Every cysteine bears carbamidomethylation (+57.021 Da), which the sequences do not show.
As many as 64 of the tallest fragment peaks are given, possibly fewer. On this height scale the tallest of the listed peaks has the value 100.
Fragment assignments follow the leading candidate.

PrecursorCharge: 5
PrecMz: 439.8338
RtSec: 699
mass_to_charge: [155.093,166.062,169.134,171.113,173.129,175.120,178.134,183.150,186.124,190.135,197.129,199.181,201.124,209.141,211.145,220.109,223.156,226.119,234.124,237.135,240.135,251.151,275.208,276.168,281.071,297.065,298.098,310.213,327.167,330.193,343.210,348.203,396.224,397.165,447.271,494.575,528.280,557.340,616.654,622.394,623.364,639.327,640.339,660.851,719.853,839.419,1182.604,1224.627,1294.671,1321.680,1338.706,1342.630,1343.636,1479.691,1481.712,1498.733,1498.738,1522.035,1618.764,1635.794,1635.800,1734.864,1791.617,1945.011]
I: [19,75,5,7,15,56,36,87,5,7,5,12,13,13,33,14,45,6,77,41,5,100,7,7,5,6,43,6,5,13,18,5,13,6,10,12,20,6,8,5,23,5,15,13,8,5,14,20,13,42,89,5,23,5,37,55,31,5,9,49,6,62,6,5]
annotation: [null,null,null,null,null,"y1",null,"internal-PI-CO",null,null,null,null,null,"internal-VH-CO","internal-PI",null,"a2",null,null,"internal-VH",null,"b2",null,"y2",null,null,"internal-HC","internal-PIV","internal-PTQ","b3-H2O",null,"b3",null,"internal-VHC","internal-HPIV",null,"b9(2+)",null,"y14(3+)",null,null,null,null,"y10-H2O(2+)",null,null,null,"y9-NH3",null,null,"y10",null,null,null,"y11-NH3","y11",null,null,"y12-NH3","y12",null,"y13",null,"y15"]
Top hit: LHPIVHCPTQRYNFRTR (confident, 99%)
Cleavages seen: 9 of 16 | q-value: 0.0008 | Measured neutral mass: 2194.133 Da

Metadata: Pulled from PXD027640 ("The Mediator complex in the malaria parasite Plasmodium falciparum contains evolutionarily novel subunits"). The sample was sourced from Plasmodium falciparum 3D7. The sample: strain: 3D7; genotype: PfMed31 HA-tagged; treatment: bait: PfMed31-HA. Protease: trypsin. MS used: Q Exactive.